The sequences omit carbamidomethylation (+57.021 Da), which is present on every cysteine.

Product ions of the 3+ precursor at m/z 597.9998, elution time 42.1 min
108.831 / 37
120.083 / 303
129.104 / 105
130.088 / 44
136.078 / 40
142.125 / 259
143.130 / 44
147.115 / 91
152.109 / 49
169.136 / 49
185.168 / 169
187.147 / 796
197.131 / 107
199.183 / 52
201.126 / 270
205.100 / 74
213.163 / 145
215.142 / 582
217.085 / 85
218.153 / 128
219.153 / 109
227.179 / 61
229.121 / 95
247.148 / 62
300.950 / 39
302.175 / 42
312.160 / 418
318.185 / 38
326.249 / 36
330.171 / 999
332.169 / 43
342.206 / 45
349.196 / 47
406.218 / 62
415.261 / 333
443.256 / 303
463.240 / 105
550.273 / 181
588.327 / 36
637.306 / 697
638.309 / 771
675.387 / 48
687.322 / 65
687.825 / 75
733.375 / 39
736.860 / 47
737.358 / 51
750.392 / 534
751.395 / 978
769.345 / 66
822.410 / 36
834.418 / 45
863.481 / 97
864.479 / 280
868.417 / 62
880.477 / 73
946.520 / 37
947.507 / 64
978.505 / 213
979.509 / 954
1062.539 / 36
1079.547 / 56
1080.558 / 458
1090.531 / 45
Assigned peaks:
- y11 2+, 675.387
- y7, 880.477
Rank 1: EEALELVKPHLTEQR
Match confidence: tentative

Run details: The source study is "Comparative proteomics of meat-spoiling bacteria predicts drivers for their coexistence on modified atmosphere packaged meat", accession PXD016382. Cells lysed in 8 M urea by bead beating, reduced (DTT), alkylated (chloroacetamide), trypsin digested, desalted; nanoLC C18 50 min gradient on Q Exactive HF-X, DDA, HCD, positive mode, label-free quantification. Sample conditions: material: bacterial cells; medium: meat simulation medium; time: exponential growth phase. Protein cleavage by trypsin. Instrument: Q Exactive HF-X; fragmentation: HCD.